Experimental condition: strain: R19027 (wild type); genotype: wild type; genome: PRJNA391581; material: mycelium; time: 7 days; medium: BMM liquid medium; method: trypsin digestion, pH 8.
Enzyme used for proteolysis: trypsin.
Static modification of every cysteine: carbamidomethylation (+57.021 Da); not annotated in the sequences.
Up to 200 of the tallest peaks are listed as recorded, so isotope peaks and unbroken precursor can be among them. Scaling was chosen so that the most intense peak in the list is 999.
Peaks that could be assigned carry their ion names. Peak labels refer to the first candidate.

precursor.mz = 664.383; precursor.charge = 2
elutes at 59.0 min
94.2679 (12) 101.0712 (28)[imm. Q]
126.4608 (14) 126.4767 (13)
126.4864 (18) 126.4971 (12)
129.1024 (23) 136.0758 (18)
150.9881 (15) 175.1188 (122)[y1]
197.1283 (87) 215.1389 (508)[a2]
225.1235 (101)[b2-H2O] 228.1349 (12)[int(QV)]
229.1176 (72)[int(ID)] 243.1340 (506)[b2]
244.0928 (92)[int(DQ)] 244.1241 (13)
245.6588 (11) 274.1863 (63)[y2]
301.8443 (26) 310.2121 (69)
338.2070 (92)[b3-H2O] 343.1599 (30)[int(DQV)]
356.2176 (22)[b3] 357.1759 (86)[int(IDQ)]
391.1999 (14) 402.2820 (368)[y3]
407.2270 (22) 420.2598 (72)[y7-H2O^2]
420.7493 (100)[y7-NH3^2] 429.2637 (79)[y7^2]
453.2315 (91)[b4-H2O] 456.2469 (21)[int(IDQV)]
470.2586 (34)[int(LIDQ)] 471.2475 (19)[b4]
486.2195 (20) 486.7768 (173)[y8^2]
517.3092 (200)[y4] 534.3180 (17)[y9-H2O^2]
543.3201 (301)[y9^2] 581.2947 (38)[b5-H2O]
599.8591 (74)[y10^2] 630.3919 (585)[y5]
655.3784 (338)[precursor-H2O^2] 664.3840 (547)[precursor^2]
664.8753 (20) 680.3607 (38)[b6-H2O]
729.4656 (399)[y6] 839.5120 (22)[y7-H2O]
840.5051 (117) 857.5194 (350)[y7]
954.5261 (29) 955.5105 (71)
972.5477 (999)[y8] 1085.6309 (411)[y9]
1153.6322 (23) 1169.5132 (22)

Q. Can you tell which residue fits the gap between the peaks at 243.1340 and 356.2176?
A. Spacing 113.0836 -> leucine or isoleucine (L/I), residue mass 113.0841.

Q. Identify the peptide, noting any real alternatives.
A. ELIDQVLDKVR
How sure: very strong

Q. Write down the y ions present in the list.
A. y1, y2, y3, y4, y5, y6, y7, y8, y9 and y10.

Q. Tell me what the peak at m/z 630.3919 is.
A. The signal at m/z 630.3919 is annotated y5: the last 5 residues (LDKVR), charge 1+.

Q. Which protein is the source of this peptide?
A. Tubulin alpha chain (SMACR_08161, A0A8S8ZBB6), residues 22 to 32.

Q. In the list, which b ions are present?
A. b2, b3 and b4.